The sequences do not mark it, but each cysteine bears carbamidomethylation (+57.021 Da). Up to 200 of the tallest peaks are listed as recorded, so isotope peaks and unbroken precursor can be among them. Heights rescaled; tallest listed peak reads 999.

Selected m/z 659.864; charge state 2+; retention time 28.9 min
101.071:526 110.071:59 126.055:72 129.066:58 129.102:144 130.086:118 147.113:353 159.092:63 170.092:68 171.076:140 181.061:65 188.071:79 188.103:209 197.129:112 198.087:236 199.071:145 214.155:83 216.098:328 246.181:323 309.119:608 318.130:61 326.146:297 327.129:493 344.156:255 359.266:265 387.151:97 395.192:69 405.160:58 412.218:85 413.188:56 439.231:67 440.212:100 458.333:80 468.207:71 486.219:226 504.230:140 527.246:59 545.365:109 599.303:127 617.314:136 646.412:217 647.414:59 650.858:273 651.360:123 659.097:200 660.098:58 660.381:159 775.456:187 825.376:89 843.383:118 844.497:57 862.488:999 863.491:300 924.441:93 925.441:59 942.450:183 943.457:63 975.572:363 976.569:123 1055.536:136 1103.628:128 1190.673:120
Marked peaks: 147.11: y1, 246.18: y2, 359.27: y3, 458.33: y4, 545.37: y5, 646.41: y6, 775.46: y7, 862.49: y8, 975.57: y9, 1103.63: y10, 1190.67: y11, 216.10: b2, 344.16: b3, 129.10: y1-H2O, 130.09: y1-NH3, 198.09: b2-H2O, 199.07: b2-NH3, 326.15: b3-H2O, 327.13: b3-NH3, 439.23: b4-H2O, 440.21: b4-NH3, 527.25: b5-NH3, 843.38: b8-H2O, 942.45: b9-H2O, 1055.54: b10-H2O, 101.07: a1, 188.10: a2, 650.86: precursor-H2O 2+, 318.13: int(SET), 405.16: int(SETS), 647.41: y6 isotope, 651.36: precursor-H2O 2+ isotope, 863.49: y8 isotope, 943.46: b9-H2O isotope, 976.57: y9 isotope
Potential peptides:
1) QSQISETSVIVK (high, 99%)
Molecular formula: C56H99N15O21
Theoretical neutral mass: 1317.7140 Da
Intensity explained: 71%
Backbone bonds with an ion: 11 of 11
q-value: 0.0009
Species: Homo sapiens
Observed mass: 1317.713 Da
Termini: one end was not made by the enzyme

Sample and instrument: Sample origin: Homo sapiens. Experimental condition: strain: HEK293T; material: cells, anti-FLAG immunoprecipitate (DVL3 gel band); genotype: FLAG-DVL3 overexpression; treatment: Aurora A co-expression; extract: unenriched digest. Protease: trypsin. MS/MS on LTQ Orbitrap Elite, fragmentation by HCD.